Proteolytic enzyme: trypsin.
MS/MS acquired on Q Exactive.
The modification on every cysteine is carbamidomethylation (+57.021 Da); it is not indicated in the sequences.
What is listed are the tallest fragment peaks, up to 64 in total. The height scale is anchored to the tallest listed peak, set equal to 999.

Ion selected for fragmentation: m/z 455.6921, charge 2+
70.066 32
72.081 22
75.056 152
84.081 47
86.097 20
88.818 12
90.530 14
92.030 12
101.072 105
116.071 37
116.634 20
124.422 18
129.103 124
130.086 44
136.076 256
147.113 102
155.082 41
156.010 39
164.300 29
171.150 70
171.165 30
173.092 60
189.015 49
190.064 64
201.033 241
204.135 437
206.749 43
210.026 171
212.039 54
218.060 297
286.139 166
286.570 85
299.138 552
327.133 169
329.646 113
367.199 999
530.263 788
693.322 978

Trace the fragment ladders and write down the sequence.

With a charge of 2+, the precursor at m/z 455.6921 amounts to 909.370 Da as a neutral molecule.

The y series is read from the C-terminus and starts from water plus a proton (19.018):
y1 147.113: +128.095 = K
y2 204.135: +57.022 = G
y3 367.199: +163.064 = Y
y4 530.263: +163.064 = Y
y5 693.322: +163.059 = Y
Subtracting the last y ion from MH+: 217.05 = maybe C(+57.02) + G; order not shown

Reading, N- to C-terminus: (217.05 Da)YYYGK (unresolved stretches are given as masses).

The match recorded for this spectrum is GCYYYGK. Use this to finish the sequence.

- GC[Carbamidomethyl]: calculated 217.052, observed 217.05
The peptide's calculated mass is 909.369 Da.

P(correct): 99%
What each peak is: 147.113 -> y1, 204.135 -> y2, 367.199 -> y3, 530.263 -> y4, 693.322 -> y5, 218.060 -> b2, 129.103 -> y1-18, 130.086 -> y1-17, 190.064 -> a2, 299.138 -> int YY-28, 327.133 -> int YY, 84.081 -> K-17 immonium, 136.076 -> Y immonium